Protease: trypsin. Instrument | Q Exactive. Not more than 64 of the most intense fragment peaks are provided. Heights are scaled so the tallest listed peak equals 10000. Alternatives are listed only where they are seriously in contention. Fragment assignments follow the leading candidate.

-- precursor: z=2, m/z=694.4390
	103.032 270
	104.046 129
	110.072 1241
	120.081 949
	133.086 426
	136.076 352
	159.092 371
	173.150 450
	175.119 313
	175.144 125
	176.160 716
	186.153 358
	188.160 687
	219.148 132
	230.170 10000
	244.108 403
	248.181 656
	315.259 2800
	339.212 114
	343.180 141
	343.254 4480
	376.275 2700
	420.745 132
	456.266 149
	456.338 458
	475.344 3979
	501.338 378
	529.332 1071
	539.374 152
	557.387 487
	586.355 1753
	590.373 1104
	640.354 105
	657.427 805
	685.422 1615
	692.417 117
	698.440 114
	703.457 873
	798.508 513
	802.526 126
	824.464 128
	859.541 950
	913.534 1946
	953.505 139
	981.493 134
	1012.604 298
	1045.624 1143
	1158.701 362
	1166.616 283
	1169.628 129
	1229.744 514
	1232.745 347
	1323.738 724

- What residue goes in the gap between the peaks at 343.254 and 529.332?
  The difference is 186.078, which corresponds to tryptophan (W), residue mass 186.079.

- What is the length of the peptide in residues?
  A total of 8 residues.

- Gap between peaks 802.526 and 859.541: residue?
  They sit 57.015 apart, and that matches glycine (G) (residue mass 57.021).

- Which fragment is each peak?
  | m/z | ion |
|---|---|
| 230.170 | tag ion |
| 343.254 | b1 |
| 475.344 | y2 |
| 315.259 | a1 |
| 376.275 | y1 |
| 913.534 | b6 |
| 586.355 | b3 |
| 685.422 | b4 |
| 1045.624 | y7 |
| 590.373 | y3 |
| 529.332 | b2 |
| 859.541 | y6 |
| 703.457 | y4 |
| 657.427 | a4 |
| 798.508 | b5 |
| 244.108 | internal-WG |
| 501.338 | a2 |
| 159.092 | Imm-W |
| 1012.604 | b7 |
| 802.526 | y5 |

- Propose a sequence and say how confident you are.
  (tmt)-LWGVIDVK(tmt) [very strong]

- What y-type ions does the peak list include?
  y1, y2, y3, y4, y5, y6 and y7.

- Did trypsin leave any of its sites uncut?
  No site was missed.

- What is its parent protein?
  Cysteine and histidine-rich domain-containing protein 1 (CHORDC1, Q9UHD1), residues 282 to 289.

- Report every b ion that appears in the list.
  b1, b2, b3, b4, b5, b6 and b7.